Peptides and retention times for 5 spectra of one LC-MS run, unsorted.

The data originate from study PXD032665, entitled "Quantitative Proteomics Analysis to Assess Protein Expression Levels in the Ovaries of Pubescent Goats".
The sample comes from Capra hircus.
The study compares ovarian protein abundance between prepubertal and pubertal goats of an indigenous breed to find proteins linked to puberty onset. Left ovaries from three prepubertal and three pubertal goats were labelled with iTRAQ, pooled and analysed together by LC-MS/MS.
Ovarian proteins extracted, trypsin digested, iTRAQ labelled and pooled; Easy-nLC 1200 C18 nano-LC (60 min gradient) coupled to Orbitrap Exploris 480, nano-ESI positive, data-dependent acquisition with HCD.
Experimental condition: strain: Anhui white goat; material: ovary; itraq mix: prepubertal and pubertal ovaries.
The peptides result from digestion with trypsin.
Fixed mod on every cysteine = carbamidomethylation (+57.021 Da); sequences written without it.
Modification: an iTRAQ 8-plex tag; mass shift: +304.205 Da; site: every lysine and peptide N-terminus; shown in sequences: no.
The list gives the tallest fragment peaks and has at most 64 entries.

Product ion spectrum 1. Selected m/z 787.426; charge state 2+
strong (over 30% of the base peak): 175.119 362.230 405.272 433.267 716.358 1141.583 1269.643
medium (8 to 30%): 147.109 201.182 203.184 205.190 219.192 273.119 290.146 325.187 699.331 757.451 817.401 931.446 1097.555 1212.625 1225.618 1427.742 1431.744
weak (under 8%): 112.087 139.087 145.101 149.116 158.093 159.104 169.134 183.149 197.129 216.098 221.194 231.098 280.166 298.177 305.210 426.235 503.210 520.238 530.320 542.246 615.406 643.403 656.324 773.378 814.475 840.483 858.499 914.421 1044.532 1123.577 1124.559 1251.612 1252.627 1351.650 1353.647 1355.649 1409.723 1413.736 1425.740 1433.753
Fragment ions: 175.12 is y(1) +R; 290.15 is y(2) +D; 520.24 is y(4) +TE; 716.36 is y(6) +PV; 817.40 is y(7) +T; 931.45 is y(8) +N; 1044.53 is y(9) +L; 1141.58 is y(10) +P; 1212.63 is y(11) +A; 362.23 is b(1) +G; 433.27 is b(2) +A; 530.32 is b(3) +P; 643.40 is b(4) +L; 757.45 is b(5) +N; 858.50 is b(6) +T; 158.09 is y(1)-NH3; 273.12 is y(2)-NH3; 503.21 is y(4)-NH3; 699.33 is y(6)-NH3; 914.42 is y(8)-NH3; 1123.58 is y(10)-H2O; 1124.56 is y(10)-NH3; 840.48 is b(6)-H2O; 405.27 is a(2); 169.13 is PV-CO internal; 197.13 is PV internal; 216.10 is NT internal; 231.10 is TE internal; 280.17 is TPV-H2O internal; 298.18 is TPV internal; 325.19 is PLN internal; 426.24 is PLNT internal; 542.25 is PVTED internal; 112.09 is imm(R-NH3); 305.21 is whole tag
Match: GAPLNTPVTEDR, 99%
Recorded at 31.7 min

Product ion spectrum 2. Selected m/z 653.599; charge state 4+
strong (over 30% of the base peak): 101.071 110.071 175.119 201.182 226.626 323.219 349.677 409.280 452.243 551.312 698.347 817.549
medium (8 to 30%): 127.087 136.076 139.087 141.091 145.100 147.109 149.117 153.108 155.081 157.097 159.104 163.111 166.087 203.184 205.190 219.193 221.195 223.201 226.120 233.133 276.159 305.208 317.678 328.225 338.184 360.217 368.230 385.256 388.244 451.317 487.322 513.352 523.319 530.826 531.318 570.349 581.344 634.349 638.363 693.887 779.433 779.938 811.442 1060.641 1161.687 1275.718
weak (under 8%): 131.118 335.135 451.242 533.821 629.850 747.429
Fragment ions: 175.12 is y(1) +R; 385.26 is y(3) +PL; 817.55 is y(4) +K; 409.28 is y(4)(2+); 1060.64 is y(7) +GAD; 530.83 is y(7)(2+); 1161.69 is y(8) +T; 581.34 is y(8)(2+); 1275.72 is y(9) +N; 638.36 is y(9)(2+); 779.43 is y(12)(2+) +GPQ; 452.24 is b(1) +M[Oxidation]; 551.31 is b(2) +V; 698.35 is b(3) +M[Oxidation]; 811.44 is b(4) +I; 368.23 is y(3)-NH3; 629.85 is y(9)-NH3(2+); 693.89 is y(10)-NH3(2+); 634.35 is b(3)-CH4SO; 523.32 is a(2); 127.09 is GP-CO internal; 155.08 is GP internal; 226.12 is PQ internal; 101.07 is imm(Q); 779.94 is y(12)(2+) iso1
Match: M[Oxidation]VM[Oxidation]IQDGPQNTGADKPLR, 99%
Recorded at 31.5 min

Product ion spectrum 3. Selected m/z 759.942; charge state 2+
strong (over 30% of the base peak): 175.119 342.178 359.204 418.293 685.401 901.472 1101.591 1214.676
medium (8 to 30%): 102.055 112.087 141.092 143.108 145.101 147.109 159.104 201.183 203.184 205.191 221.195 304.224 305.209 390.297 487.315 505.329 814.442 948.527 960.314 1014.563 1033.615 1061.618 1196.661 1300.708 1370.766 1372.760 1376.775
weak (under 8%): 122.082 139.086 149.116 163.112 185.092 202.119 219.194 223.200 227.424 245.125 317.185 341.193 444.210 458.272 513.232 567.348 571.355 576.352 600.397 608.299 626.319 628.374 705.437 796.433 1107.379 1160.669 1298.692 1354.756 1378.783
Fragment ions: 175.12 is y(1) +R; 359.20 is y(3) +PS; 458.27 is y(4) +V; 571.36 is y(5) +L; 628.37 is y(6) +G; 685.40 is y(7) +G; 814.44 is y(8) +E; 901.47 is y(9) +S; 1014.56 is y(10) +L; 1101.59 is y(11) +S; 418.29 is b(1) +L; 505.33 is b(2) +S; 705.44 is b(4) +LS; 948.53 is b(7) +EGG; 1061.62 is b(8) +L; 1160.67 is b(9) +V; 245.13 is y(2)-NH3; 341.19 is y(3)-H2O; 342.18 is y(3)-NH3; 796.43 is y(8)-H2O; 487.32 is b(2)-H2O; 600.40 is b(3)-H2O; 390.30 is a(1); 1033.62 is a(8); 185.09 is PS internal; 102.06 is imm(E); 112.09 is imm(R-NH3)
Match: LSLSEGGLVPSR, 99%
Recorded at 43.1 min

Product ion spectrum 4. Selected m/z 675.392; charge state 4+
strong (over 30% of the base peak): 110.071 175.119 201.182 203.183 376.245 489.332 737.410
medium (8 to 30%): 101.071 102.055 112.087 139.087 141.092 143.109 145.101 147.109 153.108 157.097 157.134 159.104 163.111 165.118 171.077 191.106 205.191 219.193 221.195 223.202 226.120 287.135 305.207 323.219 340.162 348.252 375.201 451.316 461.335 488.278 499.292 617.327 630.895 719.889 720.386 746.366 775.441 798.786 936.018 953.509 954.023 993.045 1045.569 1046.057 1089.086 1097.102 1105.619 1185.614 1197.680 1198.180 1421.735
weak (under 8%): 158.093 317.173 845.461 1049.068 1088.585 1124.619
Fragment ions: 175.12 is y(1) +R; 375.20 is y(3) +AE; 488.28 is y(4) +I; 617.33 is y(5) +E; 746.37 is y(6) +E; 1185.61 is y(10); 719.89 is y(12)(2+) +PR; 936.02 is y(13)(2+) +K; 993.05 is y(14)(2+) +N; 1105.62 is y(16)(2+) +PQ; 737.41 is y(16)(3+); 376.25 is b(1) +A; 489.33 is b(2) +L; 630.90 is b(6)(2+); 775.44 is b(15)(3+); 1198.18 is b(16)(2+) +A; 158.09 is y(1)-NH3; 287.14 is y(2)-NH3; 1421.74 is y(12)-NH3; 1097.10 is y(16)-NH3(2+); 348.25 is a(1); 461.34 is a(2); 226.12 is PQ internal; 340.16 is PQN internal; 101.07 is imm(Q); 102.06 is imm(E); 112.09 is imm(R-NH3); 720.39 is y(12)(2+) iso1
Match: ALPQNKPRPLTQEEIAER, 99%
Recorded at 32.6 min

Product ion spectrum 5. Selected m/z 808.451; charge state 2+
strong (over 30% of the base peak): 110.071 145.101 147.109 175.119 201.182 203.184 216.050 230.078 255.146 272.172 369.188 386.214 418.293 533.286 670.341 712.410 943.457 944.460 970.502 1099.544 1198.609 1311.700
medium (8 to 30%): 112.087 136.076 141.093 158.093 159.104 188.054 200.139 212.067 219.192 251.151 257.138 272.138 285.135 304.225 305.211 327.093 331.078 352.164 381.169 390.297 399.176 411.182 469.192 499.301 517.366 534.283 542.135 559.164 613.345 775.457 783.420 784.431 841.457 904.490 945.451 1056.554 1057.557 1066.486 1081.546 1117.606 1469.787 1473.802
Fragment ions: 175.12 is y(1) +R; 386.21 is y(3) +PN; 499.30 is y(4) +I; 613.35 is y(5) +N; 712.41 is y(6) +V; 841.46 is y(7) +E; 970.50 is y(8) +E; 1099.54 is y(9) +E; 1198.61 is y(10) +V; 418.29 is b(1) +L; 517.37 is b(2) +V; 775.46 is b(4) +EE; 904.49 is b(5) +E; 1117.61 is b(7) +VN; 158.09 is y(1)-NH3; 272.14 is y(2)-NH3; 369.19 is y(3)-NH3; 1081.55 is y(9)-H2O; 390.30 is a(1); 112.09 is imm(R-NH3); 305.21 is whole tag
Match: LVEEEVNIPNR, 99%
Recorded at 40.4 min